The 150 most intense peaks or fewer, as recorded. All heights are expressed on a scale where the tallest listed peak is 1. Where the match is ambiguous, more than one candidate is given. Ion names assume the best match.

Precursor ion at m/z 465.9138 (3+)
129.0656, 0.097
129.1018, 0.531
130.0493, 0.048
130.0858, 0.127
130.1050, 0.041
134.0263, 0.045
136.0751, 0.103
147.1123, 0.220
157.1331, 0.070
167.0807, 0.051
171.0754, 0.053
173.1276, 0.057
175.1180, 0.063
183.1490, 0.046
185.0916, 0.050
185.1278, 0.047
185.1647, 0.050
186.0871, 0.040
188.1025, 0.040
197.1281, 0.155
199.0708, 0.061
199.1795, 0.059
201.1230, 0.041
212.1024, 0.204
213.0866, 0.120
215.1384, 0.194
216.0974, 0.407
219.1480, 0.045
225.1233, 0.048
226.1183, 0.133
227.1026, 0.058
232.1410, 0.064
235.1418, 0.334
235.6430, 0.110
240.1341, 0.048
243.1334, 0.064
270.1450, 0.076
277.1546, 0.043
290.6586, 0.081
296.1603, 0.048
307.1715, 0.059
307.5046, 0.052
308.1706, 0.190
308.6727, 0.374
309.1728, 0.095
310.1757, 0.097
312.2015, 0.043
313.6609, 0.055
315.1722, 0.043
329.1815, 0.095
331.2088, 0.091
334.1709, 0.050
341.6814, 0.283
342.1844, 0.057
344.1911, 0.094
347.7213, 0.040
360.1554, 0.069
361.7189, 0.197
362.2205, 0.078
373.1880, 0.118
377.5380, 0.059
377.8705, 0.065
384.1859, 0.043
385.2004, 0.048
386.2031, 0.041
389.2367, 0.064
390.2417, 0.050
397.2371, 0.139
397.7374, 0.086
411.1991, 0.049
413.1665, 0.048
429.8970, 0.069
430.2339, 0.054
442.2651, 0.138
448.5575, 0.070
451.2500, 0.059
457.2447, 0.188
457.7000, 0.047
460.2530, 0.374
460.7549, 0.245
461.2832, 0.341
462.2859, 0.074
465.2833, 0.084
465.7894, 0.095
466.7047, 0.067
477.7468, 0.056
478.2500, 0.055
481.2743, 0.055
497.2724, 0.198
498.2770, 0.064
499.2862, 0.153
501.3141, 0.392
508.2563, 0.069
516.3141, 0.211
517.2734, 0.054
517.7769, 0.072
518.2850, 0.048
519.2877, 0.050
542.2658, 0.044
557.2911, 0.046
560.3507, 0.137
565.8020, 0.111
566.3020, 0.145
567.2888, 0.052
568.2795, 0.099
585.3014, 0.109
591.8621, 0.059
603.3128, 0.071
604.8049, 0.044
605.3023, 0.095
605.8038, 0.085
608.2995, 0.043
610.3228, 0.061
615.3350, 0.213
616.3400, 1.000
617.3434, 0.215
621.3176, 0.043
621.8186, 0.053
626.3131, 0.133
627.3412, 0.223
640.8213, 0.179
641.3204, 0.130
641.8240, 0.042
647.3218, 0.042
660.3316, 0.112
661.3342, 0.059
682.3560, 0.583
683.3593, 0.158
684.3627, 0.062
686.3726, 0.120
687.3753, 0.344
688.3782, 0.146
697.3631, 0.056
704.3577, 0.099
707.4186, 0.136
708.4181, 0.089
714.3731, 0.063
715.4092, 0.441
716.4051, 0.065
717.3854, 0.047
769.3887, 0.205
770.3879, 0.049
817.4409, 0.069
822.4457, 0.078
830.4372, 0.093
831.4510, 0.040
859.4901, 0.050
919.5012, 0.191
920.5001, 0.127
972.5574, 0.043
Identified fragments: [(129.1018, "y1-H2O"), (130.0858, "y1-NH3"), (130.1050, "y1-H2O isotope"), (136.0751, "immonium Y"), (147.1123, "y1"), (310.1757, "y2"), (329.1815, "b3"), (341.6814, "y5++"), (342.1844, "y5++ isotope"), (373.1880, "int(PQF)"), (385.2004, "y6++"), (386.2031, "int(LGQS)"), (442.2651, "b4"), (457.2447, "y3"), (481.2743, "b5-H2O"), (499.2862, "b5"), (567.2888, "y4-H2O"), (568.2795, "y4-NH3"), (585.3014, "y4"), (610.3228, "b6-NH3"), (627.3412, "b6"), (682.3560, "y5"), (683.3593, "y5 isotope"), (684.3627, "y5 2nd isotope"), (714.3731, "b7"), (769.3887, "y6"), (770.3879, "y6 isotope")]
Candidate peptides:
#1 KAELGQSPQFYK, high, 99%
Elemental formula: C64H98N16O19; Calculated monoisotopic mass: 1394.7194 Da; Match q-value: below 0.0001; Observed mass: 1394.720 Da; Residues the ladder does not order: K1-E3

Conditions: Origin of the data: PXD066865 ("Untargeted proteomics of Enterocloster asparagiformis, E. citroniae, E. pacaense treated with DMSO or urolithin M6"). The digestion used trypsin. Spectra were acquired on Orbitrap Fusion.